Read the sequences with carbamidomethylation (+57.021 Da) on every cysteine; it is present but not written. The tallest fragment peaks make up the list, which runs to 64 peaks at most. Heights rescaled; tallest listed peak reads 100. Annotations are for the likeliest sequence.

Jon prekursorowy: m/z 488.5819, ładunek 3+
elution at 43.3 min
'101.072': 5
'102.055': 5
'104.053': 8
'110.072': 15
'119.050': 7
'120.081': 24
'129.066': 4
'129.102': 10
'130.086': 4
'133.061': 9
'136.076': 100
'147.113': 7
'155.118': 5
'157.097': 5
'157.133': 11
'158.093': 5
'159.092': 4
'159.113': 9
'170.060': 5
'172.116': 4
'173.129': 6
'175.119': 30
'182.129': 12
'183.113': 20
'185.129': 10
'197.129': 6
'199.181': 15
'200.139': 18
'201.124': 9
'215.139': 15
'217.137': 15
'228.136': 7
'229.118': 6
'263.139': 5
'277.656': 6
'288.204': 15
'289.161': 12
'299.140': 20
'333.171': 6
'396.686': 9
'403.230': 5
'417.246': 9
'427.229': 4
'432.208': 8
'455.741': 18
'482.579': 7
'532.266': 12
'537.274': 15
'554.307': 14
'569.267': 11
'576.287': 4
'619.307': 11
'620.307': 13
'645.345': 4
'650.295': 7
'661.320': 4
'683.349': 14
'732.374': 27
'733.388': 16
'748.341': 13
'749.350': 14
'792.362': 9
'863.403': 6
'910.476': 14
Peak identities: Imm-Y = 136.076; y1 = 175.119; precursor 2+ = 732.374; y8 2+ = 455.741; a2 = 200.139; y9 2+ = 537.274; Imm-H = 110.072; y2 = 288.204; y8 = 910.476; y4 = 554.307; y5 = 683.349; y3 = 417.246; b6-H2O = 650.295; b2 = 228.136; precursor-H2O 3+ = 482.579; y4 2+ = 277.656; y5-H2O 2+ = 333.171; a1 = 101.072; internal-VY = 263.139; y1-NH3 = 158.093; Imm-E = 102.055; y7 2+ = 427.229
Possible identities:
1. QVYYGGIEHEIR (99%)
Mods: none | Molecular formula: C66H98N18O20 | Calculated mass: 1462.7205 Da | Precursor mass error: +2.3 ppm | Matched intensity: 46% | Cleavages seen: 9 of 11 | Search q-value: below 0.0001 | Source protein: Small G protein signaling modulator 2 (SGSM2, O43147) | Location: 561-572 | Residues whose order the peaks leave open: Q1-V2, G6-I7

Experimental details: The origin of the sample is Homo sapiens. The sample: material: tumor tissue; clinical group: adamantinomatous craniopharyngioma. The protein sample was treated with trypsin for digestion. Setup: Q Exactive Plus, HCD.